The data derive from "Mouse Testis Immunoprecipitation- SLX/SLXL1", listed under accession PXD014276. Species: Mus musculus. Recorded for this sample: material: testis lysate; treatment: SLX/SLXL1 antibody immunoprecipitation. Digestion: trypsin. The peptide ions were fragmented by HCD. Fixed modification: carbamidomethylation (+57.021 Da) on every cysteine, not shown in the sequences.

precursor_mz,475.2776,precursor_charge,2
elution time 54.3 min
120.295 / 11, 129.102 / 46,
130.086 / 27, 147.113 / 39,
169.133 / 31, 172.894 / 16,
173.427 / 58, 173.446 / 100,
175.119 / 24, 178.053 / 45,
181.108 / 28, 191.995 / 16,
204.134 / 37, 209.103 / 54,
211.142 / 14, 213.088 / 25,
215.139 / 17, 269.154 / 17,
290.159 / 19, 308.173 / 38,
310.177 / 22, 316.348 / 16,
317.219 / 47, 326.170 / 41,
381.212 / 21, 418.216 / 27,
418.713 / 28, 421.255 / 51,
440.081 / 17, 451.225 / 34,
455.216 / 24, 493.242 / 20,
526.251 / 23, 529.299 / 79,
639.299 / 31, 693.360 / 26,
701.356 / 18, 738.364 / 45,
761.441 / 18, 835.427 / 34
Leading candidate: HAVIPDLGK
Confidence: near certain
Calculated mass: 948.5393 Da
Share of listed intensity explained: 39%
Bonds covered: 6 of 8
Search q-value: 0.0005
Species: Mus musculus
Residues whose order the peaks leave open: H1-A2, P5-D6
Annotation: y1-18 = 129.102, y1-17 = 130.086, y1 = 147.113, a2 = 181.108, y2 = 204.134, b2 = 209.103, b3-18 = 290.159, b3 = 308.173, y3 = 317.219, int(IPD) = 326.170, b4 = 421.255, y5 = 529.299